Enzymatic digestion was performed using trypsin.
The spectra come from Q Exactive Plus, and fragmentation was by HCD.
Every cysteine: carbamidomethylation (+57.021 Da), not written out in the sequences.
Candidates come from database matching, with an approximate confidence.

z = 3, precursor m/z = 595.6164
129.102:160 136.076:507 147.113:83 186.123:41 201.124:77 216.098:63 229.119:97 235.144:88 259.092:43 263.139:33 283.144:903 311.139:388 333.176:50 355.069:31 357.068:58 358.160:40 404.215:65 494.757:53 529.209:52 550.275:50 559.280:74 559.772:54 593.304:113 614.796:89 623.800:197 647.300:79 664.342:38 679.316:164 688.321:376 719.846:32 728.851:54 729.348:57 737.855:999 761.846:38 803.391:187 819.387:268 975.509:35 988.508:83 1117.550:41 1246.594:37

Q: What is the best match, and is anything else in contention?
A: FYVEEEGKGVNEAGEK (prob. 99%)

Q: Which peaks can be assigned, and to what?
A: y14^2 (737.86) | a2 (283.14) | imm(Y) (136.08) | b2 (311.14) | y13^2 (688.32) | y15^2 (819.39) | y12^2 (623.80) | y8 (803.39) | y13-H2O^2 (679.32) | y1-H2O (129.10) | internal VE (229.12) | y12-H2O^2 (614.80) | internal YV-CO (235.14) | y10 (988.51) | y1 (147.11) | y6 (647.30) | internal VE-CO (201.12) | y11^2 (559.28) | y4 (404.22) | y7-NH3 (729.35) | y14-H2O^2 (728.85) | y10^2 (494.76) | y11-H2O^2 (550.28) | y3 (333.18) | internal EE (259.09) | y11 (1117.55) | internal GK (186.12) | internal VEE (358.16) | y12 (1246.59) | internal YV (263.14)

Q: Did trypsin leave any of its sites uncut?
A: n = 1; after K8.